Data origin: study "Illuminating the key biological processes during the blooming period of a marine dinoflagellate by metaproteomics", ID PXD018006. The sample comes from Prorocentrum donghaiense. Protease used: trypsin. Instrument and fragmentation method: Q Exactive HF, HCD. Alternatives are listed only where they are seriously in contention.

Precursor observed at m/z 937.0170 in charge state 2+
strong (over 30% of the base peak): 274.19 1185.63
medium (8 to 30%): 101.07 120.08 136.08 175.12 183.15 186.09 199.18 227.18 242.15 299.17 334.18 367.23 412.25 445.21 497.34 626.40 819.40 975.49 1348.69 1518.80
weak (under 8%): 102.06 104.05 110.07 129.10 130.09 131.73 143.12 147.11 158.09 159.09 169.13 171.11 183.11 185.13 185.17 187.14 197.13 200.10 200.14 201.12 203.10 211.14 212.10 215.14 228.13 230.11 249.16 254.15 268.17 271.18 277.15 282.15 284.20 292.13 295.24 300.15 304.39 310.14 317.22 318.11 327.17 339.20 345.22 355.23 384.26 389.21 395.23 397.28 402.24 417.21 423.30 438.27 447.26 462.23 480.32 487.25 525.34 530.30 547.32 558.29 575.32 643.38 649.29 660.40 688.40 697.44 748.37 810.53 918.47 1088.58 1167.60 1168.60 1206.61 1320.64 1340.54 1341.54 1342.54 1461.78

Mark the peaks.
y1 = 175.12, y2 = 274.19, y3 = 389.21, y5 = 649.29, y6 = 748.37, y7 = 819.40, y8 = 918.47, y9 = 975.49, y10 = 1088.58, y11 = 1185.63, y12 = 1348.69, y13 = 1461.78, y14 = 1518.80, b2 = 227.18, b3 = 355.23, b4 = 412.25, b5 = 525.34, b6 = 688.40, y1-NH3 = 158.09, y11-H2O = 1167.60, y11-NH3 = 1168.60, b4-NH3 = 395.23, a2 = 199.18, a4 = 384.26, a5 = 497.34, a6 = 660.40, internal GL-CO = 143.12, internal GL = 171.11, internal PL-CO = 183.15, internal QG = 186.09, internal PL = 211.14, internal GVA = 228.13, internal LQ = 242.15, internal LY-CO = 249.16, internal PLG = 268.17, internal LY = 277.15, internal LQG = 299.17, internal GLY = 334.18, internal PLGV = 367.23, internal PLGVA = 438.27, internal QGLY = 462.23, Imm-Q = 101.07, Imm-E = 102.06, Imm-M = 104.05, Imm-Y = 136.08

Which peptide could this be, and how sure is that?
  LLQGLYPLGVAVMEDVR	99%

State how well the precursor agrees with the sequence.
The error is +0.8 ppm, given a calculated m/z of 937.0162.